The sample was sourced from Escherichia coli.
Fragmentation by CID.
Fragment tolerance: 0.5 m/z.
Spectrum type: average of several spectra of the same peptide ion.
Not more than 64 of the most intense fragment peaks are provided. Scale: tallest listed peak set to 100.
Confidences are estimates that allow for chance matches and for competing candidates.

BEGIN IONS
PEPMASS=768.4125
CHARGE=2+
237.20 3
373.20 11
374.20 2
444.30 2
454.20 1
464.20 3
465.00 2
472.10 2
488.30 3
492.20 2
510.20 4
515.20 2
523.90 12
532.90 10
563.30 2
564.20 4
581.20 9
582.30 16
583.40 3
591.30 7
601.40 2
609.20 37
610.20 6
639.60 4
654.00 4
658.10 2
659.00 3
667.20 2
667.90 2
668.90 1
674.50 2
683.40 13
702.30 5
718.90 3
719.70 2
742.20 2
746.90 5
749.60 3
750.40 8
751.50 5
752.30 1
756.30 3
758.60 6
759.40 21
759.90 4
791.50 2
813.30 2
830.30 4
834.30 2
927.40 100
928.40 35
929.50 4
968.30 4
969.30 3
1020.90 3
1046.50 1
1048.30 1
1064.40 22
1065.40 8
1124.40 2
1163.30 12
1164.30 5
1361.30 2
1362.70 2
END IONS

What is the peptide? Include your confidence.
VASDVHPQTLDVVR
Posterior probability: 99%

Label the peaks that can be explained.
373.20 [y3 or b4], 464.20 [y8^2], 472.10 [b5], 488.30 [y4], 523.90 [y9-18^2], 532.90 [y9^2], 581.20 [a6], 582.30 [y10^2 or b11^2], 591.30 [b6-18], 609.20 [b6], 610.20 [b6 M+1], 683.40 [y12^2], 702.30 [y6], 718.90 [y13^2], 759.40 [prec-18^2], 830.30 [y7], 834.30 [b8], 927.40 [y8], 928.40 [y8 M+1], 1064.40 [y9], 1065.40 [y9 M+1], 1163.30 [b11 or y10]

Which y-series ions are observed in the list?
y4, y6, y7, y8, y9, y12 and y13.